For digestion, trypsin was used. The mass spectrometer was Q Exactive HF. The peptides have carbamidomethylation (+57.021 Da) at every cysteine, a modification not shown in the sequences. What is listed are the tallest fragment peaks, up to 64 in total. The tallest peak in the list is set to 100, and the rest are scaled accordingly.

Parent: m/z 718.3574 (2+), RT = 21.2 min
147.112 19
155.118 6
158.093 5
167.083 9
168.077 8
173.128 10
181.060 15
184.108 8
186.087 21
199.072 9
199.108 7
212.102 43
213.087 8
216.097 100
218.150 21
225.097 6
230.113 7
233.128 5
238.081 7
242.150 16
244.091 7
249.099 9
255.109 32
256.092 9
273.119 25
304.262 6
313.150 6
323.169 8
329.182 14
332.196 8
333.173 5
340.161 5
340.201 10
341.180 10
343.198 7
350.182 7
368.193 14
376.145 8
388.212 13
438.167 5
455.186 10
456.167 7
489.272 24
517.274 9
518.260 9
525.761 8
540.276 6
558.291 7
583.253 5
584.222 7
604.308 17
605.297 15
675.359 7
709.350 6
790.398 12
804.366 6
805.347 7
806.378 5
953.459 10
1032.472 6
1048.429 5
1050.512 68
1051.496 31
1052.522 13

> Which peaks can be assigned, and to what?
147.112	y1
388.212	y4
489.272	y5
675.359	y7
790.398	y8
953.459	y9
1050.512	y10
525.761	y10++
186.087	b2
273.119	b3
329.182	y7-H2O++
168.077	b2-H2O
255.109	b3-H2O
256.092	b3-NH3
368.193	b4-H2O
158.093	a2
709.350	p-H2O++

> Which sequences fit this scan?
{"QGSIPYDSVTGPSK": 0.99}

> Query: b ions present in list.
b2 and b3.

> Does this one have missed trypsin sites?
No, none.

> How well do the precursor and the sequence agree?
The error is +0.8 ppm, given a calculated m/z of 718.3568.